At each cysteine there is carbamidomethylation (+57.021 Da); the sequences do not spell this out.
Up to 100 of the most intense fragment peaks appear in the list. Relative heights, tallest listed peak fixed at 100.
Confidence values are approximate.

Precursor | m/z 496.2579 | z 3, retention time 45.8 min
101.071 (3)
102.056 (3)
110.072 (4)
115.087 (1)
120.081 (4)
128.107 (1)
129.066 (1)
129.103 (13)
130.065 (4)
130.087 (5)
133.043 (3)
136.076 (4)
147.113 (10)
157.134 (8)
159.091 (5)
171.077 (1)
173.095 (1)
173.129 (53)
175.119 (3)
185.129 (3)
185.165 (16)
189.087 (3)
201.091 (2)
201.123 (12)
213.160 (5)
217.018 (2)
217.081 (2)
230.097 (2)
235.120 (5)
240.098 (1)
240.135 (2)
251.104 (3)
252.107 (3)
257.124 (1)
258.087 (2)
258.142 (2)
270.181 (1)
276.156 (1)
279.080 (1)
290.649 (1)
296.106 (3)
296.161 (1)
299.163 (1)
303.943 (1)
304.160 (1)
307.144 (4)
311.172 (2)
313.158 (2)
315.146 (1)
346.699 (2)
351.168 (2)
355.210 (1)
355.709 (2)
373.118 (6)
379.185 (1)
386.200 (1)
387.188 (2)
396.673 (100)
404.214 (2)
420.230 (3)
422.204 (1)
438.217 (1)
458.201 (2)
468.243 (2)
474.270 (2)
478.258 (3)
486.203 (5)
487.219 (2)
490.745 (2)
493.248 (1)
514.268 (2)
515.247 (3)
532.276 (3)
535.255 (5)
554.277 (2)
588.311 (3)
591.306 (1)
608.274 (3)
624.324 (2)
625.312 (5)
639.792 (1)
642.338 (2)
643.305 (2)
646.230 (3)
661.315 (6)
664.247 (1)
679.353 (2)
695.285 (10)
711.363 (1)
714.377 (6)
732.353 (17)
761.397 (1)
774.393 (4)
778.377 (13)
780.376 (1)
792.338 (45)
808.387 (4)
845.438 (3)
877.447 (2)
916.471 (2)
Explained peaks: 101.07 a1, 102.06 imm(E), 129.10 y1-H2O, 130.09 y1-NH3, 147.11 y1, 159.09 imm(W), 240.14 b2-NH3, 258.14 y2-H2O, 276.16 y2, 313.16 b5-NH3^2, 386.20 y3-H2O, 387.19 y3-NH3, 404.21 y3, 478.26 b8^2, 514.27 y4-H2O, 515.25 y4-NH3, 532.28 y4, 554.28 b4-NH3, 624.32 b5-H2O, 625.31 b5-NH3, 642.34 b5, 643.31 y5-H2O, 661.32 y5, 732.35 y6, 845.44 y7, 916.47 y8
Hits:
1. QKWQALAEQQEK, 90%
PTMs: none
Explained intensity: 20%
Bond coverage: 8 of 11
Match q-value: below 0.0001
Source protein: cGMP-specific 3',5'-cyclic phosphodiesterase (Pde5a, Q8CG03)
Residues: 841-852
Protein's organism: Mus musculus
Residues whose order the peaks leave open: Q1-Q4
Likely also present: SLPCDICK (2+), giving 201.12 b2, 307.14 y2, 420.23 y3, 535.26 y4, 695.29 y5, 792.34 y6

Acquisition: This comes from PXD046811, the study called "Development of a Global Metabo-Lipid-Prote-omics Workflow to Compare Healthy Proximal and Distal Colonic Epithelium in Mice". Derived from Mus musculus. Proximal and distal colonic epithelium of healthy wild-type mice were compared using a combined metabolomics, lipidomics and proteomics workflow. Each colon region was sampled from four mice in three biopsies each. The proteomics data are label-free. Recorded for this sample: genotype: wild type; health: healthy. enzyme=trypsin. Which instrument and fragmentation? Q Exactive HF-X and HCD.